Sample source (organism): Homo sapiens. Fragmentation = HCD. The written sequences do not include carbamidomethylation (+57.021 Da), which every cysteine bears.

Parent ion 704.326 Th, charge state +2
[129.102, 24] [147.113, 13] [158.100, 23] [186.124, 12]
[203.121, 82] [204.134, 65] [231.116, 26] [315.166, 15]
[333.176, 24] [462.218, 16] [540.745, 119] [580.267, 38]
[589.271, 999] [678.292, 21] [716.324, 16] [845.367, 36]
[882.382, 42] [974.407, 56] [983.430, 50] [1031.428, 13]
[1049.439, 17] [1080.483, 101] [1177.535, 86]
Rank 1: MVPPTGFSEEEGK [99%]
Calculated monoisotopic mass: 1406.6388 Da; Bond coverage: 9 of 12; Taxon: Homo sapiens; Residues whose order the peaks leave open: M1-V2, G6-F7, S8-E9
Peak labels: y1 = 147.113, y2 = 204.134, y3 = 333.176, y4 = 462.218, y6 = 678.292, y8 = 882.382, y9 = 983.430, y10 = 1080.483, y10++ = 540.745, y11 = 1177.535, y11++ = 589.271, b2 = 231.116, y1-H2O = 129.102, y2-H2O = 186.124, y3-H2O = 315.166, y11-H2O++ = 580.267, a2 = 203.121